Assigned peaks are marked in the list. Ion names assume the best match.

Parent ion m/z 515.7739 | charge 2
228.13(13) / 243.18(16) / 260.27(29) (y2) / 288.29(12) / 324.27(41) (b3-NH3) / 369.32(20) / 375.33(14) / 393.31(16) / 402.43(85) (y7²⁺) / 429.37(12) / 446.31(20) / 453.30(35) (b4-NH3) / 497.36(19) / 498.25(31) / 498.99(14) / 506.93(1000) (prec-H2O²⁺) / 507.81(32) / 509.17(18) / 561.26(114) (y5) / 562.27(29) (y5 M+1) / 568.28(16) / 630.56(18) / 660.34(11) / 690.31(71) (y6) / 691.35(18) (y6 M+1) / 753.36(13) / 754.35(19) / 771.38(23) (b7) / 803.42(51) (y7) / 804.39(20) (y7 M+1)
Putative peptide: QVLEDADLK (0.99)
Theoretical neutral mass: 1029.5342 Da; Precursor error: -1.0 ppm; Share of listed intensity explained: 83%; Bond coverage: 4 of 8; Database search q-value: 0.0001; Order taken from the database: Q1-V2, D5-D7, L8-K9

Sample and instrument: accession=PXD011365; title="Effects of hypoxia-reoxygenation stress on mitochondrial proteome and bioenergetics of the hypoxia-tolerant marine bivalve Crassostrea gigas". Material from Magallana gigas was analysed. Conditions of this sample: material: gill mitochondria; extract: phosphoprotein-enriched mitochondrial proteins. Peptides were generated by digestion with trypsin. Fragments were measured at unit resolution, so match them within 0.5 m/z.